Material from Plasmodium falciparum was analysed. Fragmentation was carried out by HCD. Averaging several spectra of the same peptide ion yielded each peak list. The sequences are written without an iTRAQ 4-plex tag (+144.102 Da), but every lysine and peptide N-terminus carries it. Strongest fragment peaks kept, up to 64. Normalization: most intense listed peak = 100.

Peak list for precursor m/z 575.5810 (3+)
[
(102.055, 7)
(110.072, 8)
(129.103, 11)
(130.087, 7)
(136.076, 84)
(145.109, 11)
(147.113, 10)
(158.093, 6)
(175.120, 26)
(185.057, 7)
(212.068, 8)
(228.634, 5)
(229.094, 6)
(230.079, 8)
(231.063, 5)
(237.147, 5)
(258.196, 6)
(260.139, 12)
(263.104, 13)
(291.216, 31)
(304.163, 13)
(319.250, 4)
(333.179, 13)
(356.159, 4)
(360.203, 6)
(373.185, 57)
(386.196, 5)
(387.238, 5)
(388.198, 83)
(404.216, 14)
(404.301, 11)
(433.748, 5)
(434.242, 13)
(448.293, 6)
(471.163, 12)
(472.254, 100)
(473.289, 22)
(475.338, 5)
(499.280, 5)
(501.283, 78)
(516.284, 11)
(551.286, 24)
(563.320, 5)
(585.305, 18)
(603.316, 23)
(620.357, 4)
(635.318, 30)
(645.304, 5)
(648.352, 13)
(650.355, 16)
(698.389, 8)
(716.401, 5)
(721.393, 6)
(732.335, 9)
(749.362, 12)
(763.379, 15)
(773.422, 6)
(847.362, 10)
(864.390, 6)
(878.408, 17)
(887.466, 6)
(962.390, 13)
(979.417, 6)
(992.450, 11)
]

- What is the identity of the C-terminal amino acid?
  Residue: arginine (R).

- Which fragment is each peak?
  102.055 is immonium E | 136.076 is immonium Y | 145.109 is whole tag | 158.093 is y1-NH3 | 175.120 is y1 | 230.079 is int. DN | 231.063 is int. DD | 260.139 is b1 | 263.104 is int. FD | 304.163 is y2 | 360.203 is a2 | 373.185 is y3-H3PO4 | 388.198 is b2 | 471.163 is y3 | 472.254 is y4-H3PO4 | 473.289 is a3 | 501.283 is b3 | 620.357 is a4 | 635.318 is y5-H3PO4 | 648.352 is b4 | 749.362 is y6-H3PO4 | 763.379 is b5 | 864.390 is y7-H3PO4 | 878.408 is b6 | 979.417 is y8-H3PO4 | 992.450 is b7

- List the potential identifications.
  1. DQIFDDNYVS[+79.9663]ER (prob. 0.99)

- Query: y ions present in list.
  y1, y2 and y3.

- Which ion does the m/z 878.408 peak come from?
  That's b6 at m/z 878.408, in other words the first 6 residues (DQIFDD), charge 1+.

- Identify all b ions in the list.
  b1, b2, b3, b4, b5, b6 and b7.